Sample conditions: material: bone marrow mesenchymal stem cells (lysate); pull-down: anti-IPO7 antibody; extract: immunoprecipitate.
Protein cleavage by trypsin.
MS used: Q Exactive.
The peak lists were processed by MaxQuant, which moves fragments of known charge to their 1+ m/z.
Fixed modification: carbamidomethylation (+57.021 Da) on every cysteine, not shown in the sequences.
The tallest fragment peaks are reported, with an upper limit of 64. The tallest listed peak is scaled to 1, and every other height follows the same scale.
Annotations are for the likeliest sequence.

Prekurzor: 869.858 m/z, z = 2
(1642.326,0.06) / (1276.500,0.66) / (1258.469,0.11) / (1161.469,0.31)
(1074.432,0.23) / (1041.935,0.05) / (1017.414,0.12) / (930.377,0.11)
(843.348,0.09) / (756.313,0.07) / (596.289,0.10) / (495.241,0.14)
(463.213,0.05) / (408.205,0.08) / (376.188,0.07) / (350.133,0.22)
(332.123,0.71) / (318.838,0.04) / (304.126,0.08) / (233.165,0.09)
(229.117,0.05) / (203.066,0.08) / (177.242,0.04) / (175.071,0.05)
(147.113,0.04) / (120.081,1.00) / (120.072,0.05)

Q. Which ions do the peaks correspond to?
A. y1 +K at 147.113, y4 +SSS at 408.205, y5 +S at 495.241, y6 +T at 596.289, y7 +C at 756.313, y8 +S at 843.348, y9 +S at 930.377, y10 +S at 1017.414, y11 +G at 1074.432, y12 +S at 1161.469, y13 +D at 1276.500, b2 +DS at 203.066, b3 +F at 350.133, b4 +I at 463.213, y13-H2O at 1258.469, b3-H2O at 332.123, a2 at 175.071, internal-ID at 229.117, internal-FID at 376.188, immonium F at 120.081

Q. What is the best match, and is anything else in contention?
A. DSFIDSGSSSCTSSSSK
Posterior probability: 0.99

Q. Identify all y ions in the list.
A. y1, y4, y5, y6, y7, y8, y9, y10, y11, y12 and y13.